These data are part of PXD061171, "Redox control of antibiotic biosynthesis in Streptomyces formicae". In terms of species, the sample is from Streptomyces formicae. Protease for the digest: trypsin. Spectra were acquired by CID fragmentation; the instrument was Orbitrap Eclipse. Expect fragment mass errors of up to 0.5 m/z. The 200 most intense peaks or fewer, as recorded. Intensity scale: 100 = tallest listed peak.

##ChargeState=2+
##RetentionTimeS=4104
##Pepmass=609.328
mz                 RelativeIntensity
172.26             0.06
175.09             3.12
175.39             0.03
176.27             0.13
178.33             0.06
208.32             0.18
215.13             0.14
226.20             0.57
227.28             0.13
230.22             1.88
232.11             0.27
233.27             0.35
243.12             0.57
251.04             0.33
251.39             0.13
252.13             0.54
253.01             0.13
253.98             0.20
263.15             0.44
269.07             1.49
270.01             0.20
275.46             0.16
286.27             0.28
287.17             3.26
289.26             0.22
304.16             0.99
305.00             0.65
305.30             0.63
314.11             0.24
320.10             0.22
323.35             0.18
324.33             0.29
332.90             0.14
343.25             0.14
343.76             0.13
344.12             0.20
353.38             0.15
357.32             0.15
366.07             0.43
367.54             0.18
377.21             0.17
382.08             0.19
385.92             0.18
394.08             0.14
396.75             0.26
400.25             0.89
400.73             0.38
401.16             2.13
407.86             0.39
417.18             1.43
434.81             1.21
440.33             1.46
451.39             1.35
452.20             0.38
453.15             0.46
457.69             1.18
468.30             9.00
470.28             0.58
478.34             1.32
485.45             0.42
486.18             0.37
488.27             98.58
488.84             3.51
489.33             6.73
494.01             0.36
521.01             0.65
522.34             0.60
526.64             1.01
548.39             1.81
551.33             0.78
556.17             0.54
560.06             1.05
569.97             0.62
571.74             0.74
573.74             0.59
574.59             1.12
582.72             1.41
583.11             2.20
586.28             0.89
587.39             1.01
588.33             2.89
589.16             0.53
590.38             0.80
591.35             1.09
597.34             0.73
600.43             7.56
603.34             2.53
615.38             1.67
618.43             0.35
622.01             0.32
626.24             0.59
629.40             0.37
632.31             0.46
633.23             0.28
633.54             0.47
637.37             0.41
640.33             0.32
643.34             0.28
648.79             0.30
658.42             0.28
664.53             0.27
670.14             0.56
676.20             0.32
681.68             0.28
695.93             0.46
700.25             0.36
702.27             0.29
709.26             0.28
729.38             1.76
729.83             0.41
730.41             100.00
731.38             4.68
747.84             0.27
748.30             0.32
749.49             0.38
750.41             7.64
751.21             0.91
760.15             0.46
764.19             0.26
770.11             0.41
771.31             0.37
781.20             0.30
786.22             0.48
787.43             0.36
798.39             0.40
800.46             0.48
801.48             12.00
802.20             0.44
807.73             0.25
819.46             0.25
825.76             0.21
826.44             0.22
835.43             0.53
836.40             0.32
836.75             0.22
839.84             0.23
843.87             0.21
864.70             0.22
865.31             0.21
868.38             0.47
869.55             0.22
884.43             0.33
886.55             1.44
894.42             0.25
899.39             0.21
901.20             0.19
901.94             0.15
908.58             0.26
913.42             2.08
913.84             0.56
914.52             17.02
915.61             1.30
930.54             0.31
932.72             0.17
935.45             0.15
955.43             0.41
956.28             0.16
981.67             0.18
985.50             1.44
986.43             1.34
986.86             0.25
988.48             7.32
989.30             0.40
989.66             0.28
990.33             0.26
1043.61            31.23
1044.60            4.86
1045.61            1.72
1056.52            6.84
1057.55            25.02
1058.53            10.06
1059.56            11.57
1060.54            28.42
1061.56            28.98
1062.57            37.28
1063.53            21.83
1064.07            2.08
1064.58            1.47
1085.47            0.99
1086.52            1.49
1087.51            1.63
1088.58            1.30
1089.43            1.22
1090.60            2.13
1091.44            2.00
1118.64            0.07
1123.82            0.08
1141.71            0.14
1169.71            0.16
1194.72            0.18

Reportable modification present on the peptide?
Yes, this peptide has a TMTpro tag on the N-terminus.

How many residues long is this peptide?
Peptide length = 7 residues.

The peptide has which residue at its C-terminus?
R, that is, arginine.

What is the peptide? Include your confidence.
[+304.2071]-YFDAIER [99%]

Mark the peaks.
175.09 y1, 488.27 y4, 603.34 y5, 750.41 y6, 468.30 b1, 730.41 b3, 801.48 b4, 914.52 b5, 1043.61 b6, 287.17 y2-NH3, 600.43 parent-H2O(2+), 731.38 b3 iso1, 751.21 y6 iso1, 915.61 b5 iso1, 1044.60 b6 iso1

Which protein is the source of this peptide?
Aminopeptidase N (KY5_2765, A0A291Q8I6), residues 781 to 787.

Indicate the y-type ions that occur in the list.
y1, y4, y5 and y6.

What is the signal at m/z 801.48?
For m/z 801.48, the assignment is b4: the first 4 residues (YFDA), charge 1+.

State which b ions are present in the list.
b1, b3, b4, b5 and b6.